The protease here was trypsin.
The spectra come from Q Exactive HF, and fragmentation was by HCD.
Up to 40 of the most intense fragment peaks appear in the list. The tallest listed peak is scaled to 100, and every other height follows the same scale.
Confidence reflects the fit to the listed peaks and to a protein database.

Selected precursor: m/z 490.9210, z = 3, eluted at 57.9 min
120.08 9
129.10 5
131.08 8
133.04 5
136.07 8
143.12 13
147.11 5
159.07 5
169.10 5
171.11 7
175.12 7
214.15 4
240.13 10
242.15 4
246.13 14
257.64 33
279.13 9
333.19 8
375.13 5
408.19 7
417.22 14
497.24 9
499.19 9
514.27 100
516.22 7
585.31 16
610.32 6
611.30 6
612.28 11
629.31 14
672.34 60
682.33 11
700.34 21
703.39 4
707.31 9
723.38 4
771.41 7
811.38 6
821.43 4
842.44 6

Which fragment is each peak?
- y1 +R, 175.12
- y4 +GNA, 417.22
- y5 +P, 514.27
- y5²⁺, 257.64
- y6 +A, 585.31
- y7 +S, 672.34
- y8 +V, 771.41
- y9 +A, 842.44
- b2 +QL, 242.15
- b5 +GC[Carbamidomethyl]G, 516.22
- b6 +L, 629.31
- b7 +A, 700.34
- y5-NH3, 497.24
- b5-NH3, 499.19
- b6-H2O, 611.30
- b6-NH3, 612.28
- b7-H2O, 682.33
- a2, 214.15
- int. SA-CO, 131.08
- int. LG-CO, 143.12
- int. SA, 159.07
- int. AP, 169.10
- int. LG, 171.11
- immonium C(cam), 133.04

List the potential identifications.
QLGC[Carbamidomethyl]GLAVSAPGNAR - 0.99

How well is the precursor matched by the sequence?
theoretical_mz=490.9209; error=+0.2 ppm.

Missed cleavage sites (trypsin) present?
Zero missed sites.

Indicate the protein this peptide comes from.
Scavenger receptor cysteine-rich domain-containing protein DMBT1 (Dmbt1, Q60997, Mus musculus), residues 77 to 91.